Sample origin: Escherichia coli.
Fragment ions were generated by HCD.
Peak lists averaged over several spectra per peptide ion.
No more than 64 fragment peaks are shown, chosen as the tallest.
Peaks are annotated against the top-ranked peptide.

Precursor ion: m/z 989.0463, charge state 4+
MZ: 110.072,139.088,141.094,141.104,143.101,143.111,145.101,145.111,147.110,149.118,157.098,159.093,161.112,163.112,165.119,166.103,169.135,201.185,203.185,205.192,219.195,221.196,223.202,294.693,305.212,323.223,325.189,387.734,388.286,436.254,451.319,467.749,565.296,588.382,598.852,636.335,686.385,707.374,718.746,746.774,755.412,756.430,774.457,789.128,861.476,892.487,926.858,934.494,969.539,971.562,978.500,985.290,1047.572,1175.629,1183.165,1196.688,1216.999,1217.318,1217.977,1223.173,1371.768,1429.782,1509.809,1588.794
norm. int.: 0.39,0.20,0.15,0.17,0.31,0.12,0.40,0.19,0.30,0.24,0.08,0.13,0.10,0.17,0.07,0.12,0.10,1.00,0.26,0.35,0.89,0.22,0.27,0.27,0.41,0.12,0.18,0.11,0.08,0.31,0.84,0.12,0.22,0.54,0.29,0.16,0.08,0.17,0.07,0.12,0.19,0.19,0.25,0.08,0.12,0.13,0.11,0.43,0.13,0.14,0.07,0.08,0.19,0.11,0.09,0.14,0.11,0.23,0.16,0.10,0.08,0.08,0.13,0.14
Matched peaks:
451.319: y1
588.382: y2
294.693: y2 2+
774.457: y3
387.734: y3 2+
934.494: y4
467.749: y4 2+
1047.572: y5
1175.629: y6
1371.768: y8
686.385: y8 2+
1588.794: y10
436.254: b1
565.296: b2
636.335: b3
707.374: b4
1196.688: b6
598.852: b6 2+
1509.809: b9
755.412: b9 2+
971.562: b10 2+
789.128: b14 3+
861.476: b16 3+
926.858: b18 3+
969.539: b19 3+
325.189: int(PNL)
110.072: imm(H)
159.093: imm(W)
305.212: whole tag
Possible peptides:
#1 [iTRAQ8plex]-MEAAGK[iTRAQ8plex]PTDK[iTRAQ8plex]PNLVC[Carbamidomethyl]GPVQIC[Carbamidomethyl]WHK[iTRAQ8plex] (99%)
Mods: an iTRAQ 8-plex tag on the N-terminus, an iTRAQ 8-plex tag on K6, an iTRAQ 8-plex tag on K10, carbamidomethylation on C15, carbamidomethylation on C21 and an iTRAQ 8-plex tag on K24 | Formula: C147[13C]28H286N46[15N]4O46S3